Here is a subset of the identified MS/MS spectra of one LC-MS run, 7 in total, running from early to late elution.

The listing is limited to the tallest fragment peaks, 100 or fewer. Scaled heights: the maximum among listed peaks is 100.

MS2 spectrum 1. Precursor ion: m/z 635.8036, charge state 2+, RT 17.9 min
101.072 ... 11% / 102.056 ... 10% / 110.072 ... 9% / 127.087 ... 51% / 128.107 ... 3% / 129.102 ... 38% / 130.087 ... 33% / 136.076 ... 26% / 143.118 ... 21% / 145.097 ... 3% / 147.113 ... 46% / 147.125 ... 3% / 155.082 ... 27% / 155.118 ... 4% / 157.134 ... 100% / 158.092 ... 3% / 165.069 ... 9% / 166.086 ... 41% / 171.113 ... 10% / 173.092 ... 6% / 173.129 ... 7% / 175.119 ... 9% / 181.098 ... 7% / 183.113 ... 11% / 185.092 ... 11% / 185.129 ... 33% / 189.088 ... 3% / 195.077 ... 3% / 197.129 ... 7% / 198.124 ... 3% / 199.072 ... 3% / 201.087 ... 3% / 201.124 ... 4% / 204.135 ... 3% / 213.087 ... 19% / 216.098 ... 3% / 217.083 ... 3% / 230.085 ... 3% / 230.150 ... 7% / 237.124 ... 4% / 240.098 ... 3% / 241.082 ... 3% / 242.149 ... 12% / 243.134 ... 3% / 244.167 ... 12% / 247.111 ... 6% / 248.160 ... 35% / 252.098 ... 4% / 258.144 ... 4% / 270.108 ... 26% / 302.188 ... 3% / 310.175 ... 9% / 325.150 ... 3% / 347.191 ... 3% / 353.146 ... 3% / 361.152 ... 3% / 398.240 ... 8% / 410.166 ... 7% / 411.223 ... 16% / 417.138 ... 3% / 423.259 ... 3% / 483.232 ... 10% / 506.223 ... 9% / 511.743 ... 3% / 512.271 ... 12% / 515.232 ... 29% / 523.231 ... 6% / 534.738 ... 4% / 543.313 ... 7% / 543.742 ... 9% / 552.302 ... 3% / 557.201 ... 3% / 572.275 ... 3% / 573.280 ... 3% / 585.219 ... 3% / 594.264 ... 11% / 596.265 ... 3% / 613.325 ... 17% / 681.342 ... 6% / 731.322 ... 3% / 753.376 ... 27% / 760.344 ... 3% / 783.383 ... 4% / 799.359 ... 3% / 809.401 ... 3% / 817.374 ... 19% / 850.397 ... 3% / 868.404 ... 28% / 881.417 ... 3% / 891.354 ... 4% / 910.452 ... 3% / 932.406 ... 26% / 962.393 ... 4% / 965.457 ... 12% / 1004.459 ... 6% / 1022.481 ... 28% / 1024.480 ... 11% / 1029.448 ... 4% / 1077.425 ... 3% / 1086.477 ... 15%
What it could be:
* ALGPDGM[Oxidation]TTYTK - 0.99
Fragment assignments: int GP-CO at 127.087, y1-H2O+ at 129.102, y1-NH3+ at 130.087, Y immonium at 136.076, int LG-CO at 143.118, y1+ at 147.113, int GP at 155.082, a2+ at 157.134, int LG at 171.113, int PD-CO at 185.092, b2+ at 185.129, int PD at 213.087, y2-H2O+ at 230.150, b3+ at 242.149, y2+ at 248.160, int GPD at 270.108, y3+ at 411.223, y9-CH4SO++ at 483.232, y9-H2O++ at 506.223, y10-CH4SO++ at 511.743, y4+ at 512.271, y9++ at 515.232, y10-H2O++ at 534.738, y10++ at 543.742, y5+ at 613.325, y7-CH4SO+ at 753.376, y6+ at 760.344, y7-H2O+ at 799.359, y7+ at 817.374, y8-CH4SO+ at 868.404, y8+ at 932.406, y9-CH4SO+ at 965.457, y10-CH4SO+ at 1022.481, y9+ at 1029.448, y10+ at 1086.477

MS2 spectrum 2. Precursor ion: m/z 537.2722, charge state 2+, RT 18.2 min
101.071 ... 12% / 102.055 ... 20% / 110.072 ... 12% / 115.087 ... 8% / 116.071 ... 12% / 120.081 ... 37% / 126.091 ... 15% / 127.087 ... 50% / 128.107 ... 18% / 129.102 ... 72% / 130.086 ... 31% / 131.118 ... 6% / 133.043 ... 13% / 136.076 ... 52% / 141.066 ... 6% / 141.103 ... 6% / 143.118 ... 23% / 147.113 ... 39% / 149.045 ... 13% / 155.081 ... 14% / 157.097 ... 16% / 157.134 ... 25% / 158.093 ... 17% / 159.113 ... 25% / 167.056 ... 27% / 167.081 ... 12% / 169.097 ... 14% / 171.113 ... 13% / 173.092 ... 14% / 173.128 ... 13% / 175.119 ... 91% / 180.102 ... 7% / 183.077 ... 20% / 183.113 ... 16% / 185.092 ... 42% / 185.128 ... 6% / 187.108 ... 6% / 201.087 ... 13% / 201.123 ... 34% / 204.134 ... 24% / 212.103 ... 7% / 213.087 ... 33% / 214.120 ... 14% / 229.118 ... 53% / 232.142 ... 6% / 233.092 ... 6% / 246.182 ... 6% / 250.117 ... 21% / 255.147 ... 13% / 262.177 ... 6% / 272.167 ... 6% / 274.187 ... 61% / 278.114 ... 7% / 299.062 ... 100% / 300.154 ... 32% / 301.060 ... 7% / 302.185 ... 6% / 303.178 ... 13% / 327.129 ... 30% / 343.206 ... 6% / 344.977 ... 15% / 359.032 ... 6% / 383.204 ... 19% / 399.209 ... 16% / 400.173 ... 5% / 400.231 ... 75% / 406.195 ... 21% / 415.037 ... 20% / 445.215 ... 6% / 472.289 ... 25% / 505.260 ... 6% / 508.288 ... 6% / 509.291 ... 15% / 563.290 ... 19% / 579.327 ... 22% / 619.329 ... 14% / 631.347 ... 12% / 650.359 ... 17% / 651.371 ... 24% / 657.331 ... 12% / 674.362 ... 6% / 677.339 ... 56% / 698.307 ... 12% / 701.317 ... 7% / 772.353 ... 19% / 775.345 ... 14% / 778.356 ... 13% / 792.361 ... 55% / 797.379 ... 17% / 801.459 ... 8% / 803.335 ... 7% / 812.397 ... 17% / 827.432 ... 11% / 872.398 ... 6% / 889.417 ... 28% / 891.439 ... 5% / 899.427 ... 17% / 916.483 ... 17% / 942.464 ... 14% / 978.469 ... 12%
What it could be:
* LAPDNYPGAR - 0.99
Fragment assignments: Y immonium at 136.076, a2+ at 157.134, y1-NH3+ at 158.093, y1+ at 175.119, b2+ at 185.128, y3+ at 303.178, int PDN at 327.129, y4-NH3+ at 383.204, y4+ at 400.231, y8++ at 445.215, y5+ at 563.290, y6+ at 677.339, y7-NH3+ at 775.345, y7+ at 792.361, y8-NH3+ at 872.398, y8+ at 889.417, b9+ at 899.427

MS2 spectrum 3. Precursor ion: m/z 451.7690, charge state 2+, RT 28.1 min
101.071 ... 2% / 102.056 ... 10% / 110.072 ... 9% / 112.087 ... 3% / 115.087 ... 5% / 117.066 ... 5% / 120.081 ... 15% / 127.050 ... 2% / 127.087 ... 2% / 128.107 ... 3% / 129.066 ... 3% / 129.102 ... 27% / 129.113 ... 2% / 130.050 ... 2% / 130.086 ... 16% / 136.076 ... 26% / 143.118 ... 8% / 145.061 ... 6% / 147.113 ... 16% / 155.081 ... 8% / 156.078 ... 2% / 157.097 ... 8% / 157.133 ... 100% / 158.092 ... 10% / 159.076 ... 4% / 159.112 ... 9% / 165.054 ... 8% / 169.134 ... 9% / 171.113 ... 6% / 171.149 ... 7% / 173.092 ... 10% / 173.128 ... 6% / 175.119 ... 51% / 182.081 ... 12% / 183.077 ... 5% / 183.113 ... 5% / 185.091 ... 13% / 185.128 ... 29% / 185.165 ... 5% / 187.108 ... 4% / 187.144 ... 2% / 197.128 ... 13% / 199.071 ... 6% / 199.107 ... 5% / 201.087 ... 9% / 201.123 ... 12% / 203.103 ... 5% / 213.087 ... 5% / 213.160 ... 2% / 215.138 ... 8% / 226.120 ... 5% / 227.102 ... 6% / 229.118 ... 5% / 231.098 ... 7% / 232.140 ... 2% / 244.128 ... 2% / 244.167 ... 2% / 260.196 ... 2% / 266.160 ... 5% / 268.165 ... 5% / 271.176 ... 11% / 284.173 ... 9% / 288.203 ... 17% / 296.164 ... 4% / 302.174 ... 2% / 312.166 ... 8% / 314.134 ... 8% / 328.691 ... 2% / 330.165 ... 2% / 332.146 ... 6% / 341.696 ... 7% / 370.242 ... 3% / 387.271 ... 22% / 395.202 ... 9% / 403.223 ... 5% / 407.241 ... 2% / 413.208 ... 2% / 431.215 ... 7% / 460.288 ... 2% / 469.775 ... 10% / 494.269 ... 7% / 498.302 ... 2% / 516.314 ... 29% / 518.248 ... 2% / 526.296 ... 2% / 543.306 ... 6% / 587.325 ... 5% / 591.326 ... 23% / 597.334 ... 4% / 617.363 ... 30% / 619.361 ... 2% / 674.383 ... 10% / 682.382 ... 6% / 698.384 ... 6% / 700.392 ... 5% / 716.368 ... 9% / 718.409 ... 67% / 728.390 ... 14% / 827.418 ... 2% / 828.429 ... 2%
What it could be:
* ALTTEVIR - 0.99
Fragment assignments: E immonium at 102.056, R-NH3 immonium at 112.087, R immonium at 129.113, a2+ at 157.133, y1-NH3+ at 158.092, y1+ at 175.119, int TT-H2O at 185.091, b2+ at 185.128, int VI-CO at 185.165, int LT-CO at 187.144, int LT-H2O at 197.128, int EV-CO at 201.123, int TT at 203.103, int TE-H2O at 213.087, int VI at 213.160, int LT at 215.138, int EV at 229.118, int TE at 231.098, b3-H2O+ at 268.165, y2-NH3+ at 271.176, y2+ at 288.203, int TTE-H2O at 314.134, int TEV at 330.165, int TTE at 332.146, y3-NH3+ at 370.242, y3+ at 387.271, y7-H2O++ at 407.241, int TTEV at 431.215, y4-H2O+ at 498.302, y4+ at 516.314, y5+ at 617.363, y6-H2O+ at 700.392, y6+ at 718.409

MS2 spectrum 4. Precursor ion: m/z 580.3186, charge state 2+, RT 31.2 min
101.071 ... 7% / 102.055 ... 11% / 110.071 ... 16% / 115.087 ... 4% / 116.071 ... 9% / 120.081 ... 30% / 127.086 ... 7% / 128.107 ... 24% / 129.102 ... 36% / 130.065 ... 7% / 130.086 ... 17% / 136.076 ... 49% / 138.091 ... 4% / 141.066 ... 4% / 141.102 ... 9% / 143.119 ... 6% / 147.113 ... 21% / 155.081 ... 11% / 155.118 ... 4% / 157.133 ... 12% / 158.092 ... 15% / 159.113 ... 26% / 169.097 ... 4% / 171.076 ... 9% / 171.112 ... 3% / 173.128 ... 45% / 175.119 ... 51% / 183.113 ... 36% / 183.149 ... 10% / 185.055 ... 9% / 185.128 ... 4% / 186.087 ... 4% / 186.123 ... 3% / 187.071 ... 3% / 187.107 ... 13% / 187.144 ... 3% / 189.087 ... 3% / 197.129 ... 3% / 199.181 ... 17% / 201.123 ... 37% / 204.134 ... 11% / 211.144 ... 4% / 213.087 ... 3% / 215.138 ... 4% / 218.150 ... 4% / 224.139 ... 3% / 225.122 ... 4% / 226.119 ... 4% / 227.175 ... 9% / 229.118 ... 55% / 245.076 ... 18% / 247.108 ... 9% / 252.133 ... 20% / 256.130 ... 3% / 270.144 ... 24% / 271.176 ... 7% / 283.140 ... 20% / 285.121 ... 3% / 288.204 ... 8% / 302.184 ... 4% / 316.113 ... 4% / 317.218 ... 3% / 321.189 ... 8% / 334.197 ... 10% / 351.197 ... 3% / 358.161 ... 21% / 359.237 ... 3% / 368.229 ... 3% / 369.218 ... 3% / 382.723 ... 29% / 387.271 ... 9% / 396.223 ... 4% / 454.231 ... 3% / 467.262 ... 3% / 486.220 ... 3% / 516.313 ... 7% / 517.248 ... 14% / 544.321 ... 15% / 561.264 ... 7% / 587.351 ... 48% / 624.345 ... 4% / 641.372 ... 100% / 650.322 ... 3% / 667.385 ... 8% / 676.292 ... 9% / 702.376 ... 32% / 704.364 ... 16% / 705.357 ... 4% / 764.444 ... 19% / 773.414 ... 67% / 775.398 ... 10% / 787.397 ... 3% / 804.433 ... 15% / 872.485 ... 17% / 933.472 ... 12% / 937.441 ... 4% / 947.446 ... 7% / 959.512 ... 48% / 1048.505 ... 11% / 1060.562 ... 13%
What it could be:
* VTSVADAEVIR - 0.99
Fragment assignments: E immonium at 102.055, y1-NH3+ at 158.092, a2+ at 173.128, y1+ at 175.119, b2-H2O+ at 183.113, b2+ at 201.123, b3-H2O+ at 270.144, y2-NH3+ at 271.176, y2+ at 288.204, int DAE at 316.113, y3+ at 387.271, y4+ at 516.313, y5+ at 587.351, y6+ at 702.376, y7+ at 773.414, y8+ at 872.485, y9+ at 959.512, y10+ at 1060.562
Probably co-isolated: LDEYPGQLAR/2 at m/z 581.30, with b2+ at 229.118, b3+ at 358.161, y3+ at 359.237, y5+ at 544.321, y6+ at 641.372, y7+ at 804.433, y8+ at 933.472, y9+ at 1048.505

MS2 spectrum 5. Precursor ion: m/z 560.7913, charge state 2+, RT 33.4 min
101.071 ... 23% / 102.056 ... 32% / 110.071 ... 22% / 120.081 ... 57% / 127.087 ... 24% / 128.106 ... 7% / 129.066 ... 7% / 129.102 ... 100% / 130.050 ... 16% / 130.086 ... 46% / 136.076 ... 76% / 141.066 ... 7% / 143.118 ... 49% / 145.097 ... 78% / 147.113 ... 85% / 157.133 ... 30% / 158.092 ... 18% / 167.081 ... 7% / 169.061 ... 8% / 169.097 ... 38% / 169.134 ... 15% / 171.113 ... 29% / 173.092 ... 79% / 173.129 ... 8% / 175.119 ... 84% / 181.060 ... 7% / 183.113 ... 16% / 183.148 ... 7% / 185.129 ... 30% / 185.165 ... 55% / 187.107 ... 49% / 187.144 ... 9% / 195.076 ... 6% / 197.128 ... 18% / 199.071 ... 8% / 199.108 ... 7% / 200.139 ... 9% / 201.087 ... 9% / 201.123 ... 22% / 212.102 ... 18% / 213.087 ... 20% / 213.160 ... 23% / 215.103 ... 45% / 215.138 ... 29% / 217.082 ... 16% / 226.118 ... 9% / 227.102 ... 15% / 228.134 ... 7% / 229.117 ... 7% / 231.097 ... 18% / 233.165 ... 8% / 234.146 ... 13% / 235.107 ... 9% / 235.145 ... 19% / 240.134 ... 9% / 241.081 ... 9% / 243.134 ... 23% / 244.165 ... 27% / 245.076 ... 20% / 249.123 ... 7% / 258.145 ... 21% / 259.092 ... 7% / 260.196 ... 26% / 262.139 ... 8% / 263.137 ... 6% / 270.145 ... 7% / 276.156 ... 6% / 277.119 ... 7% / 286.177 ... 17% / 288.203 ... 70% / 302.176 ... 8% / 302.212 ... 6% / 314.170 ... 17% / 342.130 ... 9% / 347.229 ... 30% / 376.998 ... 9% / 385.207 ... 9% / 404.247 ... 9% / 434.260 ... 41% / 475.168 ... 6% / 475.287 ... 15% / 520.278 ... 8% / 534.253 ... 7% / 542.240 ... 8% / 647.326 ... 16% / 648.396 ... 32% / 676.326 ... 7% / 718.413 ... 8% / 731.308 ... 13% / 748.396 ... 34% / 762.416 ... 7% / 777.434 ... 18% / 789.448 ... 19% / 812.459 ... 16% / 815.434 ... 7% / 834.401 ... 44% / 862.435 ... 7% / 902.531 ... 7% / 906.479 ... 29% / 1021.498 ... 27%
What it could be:
* VDEETLSSLK - 0.99
Fragment assignments: E immonium at 102.056, y1-H2O+ at 129.102, y1-NH3+ at 130.086, y1+ at 147.113, a2+ at 187.107, b2+ at 215.103, y2+ at 260.196, y3+ at 347.229, y4+ at 434.260, y6+ at 648.396, y7+ at 777.434, y8+ at 906.479, y9+ at 1021.498

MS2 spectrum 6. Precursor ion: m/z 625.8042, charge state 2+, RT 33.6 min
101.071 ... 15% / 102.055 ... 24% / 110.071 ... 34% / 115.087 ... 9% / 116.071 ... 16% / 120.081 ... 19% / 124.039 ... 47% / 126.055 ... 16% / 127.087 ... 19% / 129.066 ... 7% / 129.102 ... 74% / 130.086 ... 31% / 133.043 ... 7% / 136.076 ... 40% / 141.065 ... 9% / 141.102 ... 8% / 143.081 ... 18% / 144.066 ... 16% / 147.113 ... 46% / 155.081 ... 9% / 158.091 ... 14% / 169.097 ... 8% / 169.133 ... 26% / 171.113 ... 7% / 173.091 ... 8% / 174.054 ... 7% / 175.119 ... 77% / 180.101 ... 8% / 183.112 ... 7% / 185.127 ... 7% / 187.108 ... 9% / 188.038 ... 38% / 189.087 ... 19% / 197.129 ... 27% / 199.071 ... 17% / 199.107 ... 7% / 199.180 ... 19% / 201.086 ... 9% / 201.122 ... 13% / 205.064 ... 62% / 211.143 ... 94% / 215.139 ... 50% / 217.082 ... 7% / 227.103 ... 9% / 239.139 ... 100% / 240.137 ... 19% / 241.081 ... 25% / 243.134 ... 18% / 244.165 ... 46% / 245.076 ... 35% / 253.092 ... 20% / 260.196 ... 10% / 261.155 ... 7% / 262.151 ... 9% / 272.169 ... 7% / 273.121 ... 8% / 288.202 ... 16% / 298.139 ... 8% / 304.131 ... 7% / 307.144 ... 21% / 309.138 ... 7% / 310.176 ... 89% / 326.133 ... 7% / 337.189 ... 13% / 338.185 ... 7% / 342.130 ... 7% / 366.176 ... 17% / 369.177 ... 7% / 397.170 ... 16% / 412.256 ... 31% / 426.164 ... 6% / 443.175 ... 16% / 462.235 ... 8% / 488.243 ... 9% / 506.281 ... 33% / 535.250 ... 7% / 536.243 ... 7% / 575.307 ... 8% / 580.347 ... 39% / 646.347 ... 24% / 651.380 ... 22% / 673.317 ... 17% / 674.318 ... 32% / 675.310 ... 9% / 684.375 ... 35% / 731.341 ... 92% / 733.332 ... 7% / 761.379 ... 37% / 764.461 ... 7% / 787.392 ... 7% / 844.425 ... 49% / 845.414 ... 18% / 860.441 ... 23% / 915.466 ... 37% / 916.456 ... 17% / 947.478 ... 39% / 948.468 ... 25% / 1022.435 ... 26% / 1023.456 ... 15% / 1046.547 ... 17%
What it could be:
* GM[Oxidation]VSVDAITADR - 0.90
Fragment assignments: b2-CH4SO+ at 141.065, y1-NH3+ at 158.091, y1+ at 175.119, b2+ at 205.064, y2-NH3+ at 273.121, b3+ at 304.131, y4+ at 462.235, y5+ at 575.307, y6+ at 646.347, y7+ at 761.379, y8+ at 860.441, y9+ at 947.478, y10+ at 1046.547

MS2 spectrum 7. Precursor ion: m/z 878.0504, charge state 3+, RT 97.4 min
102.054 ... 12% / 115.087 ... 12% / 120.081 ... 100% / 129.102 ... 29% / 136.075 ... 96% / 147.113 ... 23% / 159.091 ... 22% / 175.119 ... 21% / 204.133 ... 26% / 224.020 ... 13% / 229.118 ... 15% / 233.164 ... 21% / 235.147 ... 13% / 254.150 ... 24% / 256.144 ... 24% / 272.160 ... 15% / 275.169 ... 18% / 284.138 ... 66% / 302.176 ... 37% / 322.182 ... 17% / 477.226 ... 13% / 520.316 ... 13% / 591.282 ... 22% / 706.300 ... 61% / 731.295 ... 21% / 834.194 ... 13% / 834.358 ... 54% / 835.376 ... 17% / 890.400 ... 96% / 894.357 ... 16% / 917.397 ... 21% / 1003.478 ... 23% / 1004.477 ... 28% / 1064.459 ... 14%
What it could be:
* C[Carbamidomethyl]PSASLDYVVEPWFM[Oxidation]GAGGDSDAGK - 0.90
Fragment assignments: E immonium at 102.054, F immonium at 120.081, y1-H2O+ at 129.102, Y immonium at 136.075, y1+ at 147.113, W immonium at 159.091, y2+ at 204.133, int LD at 229.118, int ASL-H2O at 254.150, int PW-CO at 256.144, int ASL at 272.160, y3+ at 275.169, int PW at 284.138, y5+ at 477.226, y8+ at 706.300, b7+ at 731.295, y10+ at 834.358, b8+ at 894.357, y12-CH4SO+ at 1064.459

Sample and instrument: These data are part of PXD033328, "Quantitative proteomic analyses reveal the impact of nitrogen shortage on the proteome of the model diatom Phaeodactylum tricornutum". organism=Phaeodactylum tricornutum. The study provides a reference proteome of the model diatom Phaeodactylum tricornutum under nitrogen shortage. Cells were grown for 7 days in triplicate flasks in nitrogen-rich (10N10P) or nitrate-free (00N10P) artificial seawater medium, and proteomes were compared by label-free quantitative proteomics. Sample details: strain: Pt1 CCMP2561; material: cells; time: 7 days. The proteins were cleaved with trypsin. The spectra come from Q Exactive HF, and fragmentation was by HCD.